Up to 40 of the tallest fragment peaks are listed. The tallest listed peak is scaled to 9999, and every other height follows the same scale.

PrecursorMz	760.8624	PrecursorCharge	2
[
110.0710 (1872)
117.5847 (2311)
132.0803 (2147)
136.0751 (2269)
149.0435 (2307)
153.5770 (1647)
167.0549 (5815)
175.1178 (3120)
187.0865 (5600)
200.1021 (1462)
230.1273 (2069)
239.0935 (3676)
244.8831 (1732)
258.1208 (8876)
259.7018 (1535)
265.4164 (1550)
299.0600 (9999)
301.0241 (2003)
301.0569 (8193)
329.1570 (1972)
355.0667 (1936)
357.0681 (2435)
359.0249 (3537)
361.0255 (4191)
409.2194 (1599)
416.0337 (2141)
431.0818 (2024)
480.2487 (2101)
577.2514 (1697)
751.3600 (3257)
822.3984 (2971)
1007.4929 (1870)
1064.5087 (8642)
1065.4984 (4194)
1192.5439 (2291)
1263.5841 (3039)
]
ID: AWAQGGQAAAEASFR
Conf.: 0.99
Modified residues: none
Calculated mass: 1519.7168 Da
Mass error: -4.3 ppm
Matched intensity: 35%
Bonds covered: 9 of 14
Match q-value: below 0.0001
Protein: 4-alpha-glucanotransferase (malQ, A0A0K2G9G5)
Neutral mass: 1519.710 Da
Stretches of unproven order: A1-W2, G6-Q7, A9-E11, S13-F14
Explained peaks: y1 175.1178, a2 230.1273, b2 258.1208, b3 329.1570, y3 409.2194, y4 480.2487, y7 751.3600, y8 822.3984, y10 1007.4929, y11 1064.5087, y12 1192.5439, y13 1263.5841

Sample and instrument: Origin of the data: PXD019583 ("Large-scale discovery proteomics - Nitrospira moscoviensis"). The sample originates from Nitrospira moscoviensis. Recorded for this sample: run type: fraction series; strain: M-1; genome: NZ_CP011801.1; material: cells; medium: NOB mineral salts medium with nitrite; setting: membrane bioreactor, steady state; extract: soluble protein fraction, high pH reversed-phase fractionated; fraction: high pH fraction 8. Protease for the digest: trypsin. For these measurements the instrument was Q Exactive.